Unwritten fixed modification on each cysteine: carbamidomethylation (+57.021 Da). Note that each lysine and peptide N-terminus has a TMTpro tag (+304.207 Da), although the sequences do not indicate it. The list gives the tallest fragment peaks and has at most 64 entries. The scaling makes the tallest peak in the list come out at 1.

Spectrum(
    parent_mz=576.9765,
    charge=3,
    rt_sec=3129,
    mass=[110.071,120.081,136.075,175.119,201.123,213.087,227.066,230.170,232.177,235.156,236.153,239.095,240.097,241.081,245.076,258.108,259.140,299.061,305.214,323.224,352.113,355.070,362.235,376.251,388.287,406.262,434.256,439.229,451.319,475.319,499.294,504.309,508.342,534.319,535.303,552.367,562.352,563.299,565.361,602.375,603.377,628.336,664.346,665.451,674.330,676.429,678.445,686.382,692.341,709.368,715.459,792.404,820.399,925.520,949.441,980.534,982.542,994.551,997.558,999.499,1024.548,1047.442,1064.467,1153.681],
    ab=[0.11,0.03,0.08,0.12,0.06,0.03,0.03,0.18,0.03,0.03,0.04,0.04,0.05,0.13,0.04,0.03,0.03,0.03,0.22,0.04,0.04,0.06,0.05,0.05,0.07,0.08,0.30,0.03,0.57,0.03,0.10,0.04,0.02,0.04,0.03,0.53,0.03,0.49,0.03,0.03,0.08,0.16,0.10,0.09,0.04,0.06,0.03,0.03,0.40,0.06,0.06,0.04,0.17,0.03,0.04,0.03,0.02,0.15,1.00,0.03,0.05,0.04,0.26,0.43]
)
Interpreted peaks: {"y1 +K": 451.319, "y2 +T": 552.367, "y3 +L": 665.451, "b1 +E": 434.256, "b2 +E": 563.299, "b3 +E": 692.341, "b4 +Q": 820.399, "b5 +E": 949.441, "b6 +D": 1064.467, "b3-H2O": 674.330, "b6-NH3": 1047.442, "a1": 406.262, "a2": 535.303, "a3": 664.346, "a4": 792.404, "internal-ED-H2O": 227.066, "internal-EQ-H2O": 240.097, "internal-ED": 245.076, "internal-EQ": 258.108, "cleaved tag": 305.214}
Possible sequences:
* EEEQEDLTK: confident
Molecular formula: C61[13C]14H123N13[15N]4O28; Theoretical neutral mass: 1727.9075 Da; Error: +0.1 ppm; Intensity explained: 48%; Source protein: SWI/SNF complex subunit SMARCC2 (Smarcc2, Q6PDG5); Position in protein: 333-341; Observed mass: 1727.908 Da; Residues whose order the peaks leave open: none

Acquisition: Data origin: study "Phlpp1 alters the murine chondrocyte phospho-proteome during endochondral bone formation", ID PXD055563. The sample originates from Mus musculus. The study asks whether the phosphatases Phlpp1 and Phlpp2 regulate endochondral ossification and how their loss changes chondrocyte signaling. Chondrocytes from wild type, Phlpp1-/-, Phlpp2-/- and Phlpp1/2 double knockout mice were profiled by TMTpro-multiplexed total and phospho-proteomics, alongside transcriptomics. The peptides come from proteins digested with trypsin. The data come from Orbitrap Fusion Lumos.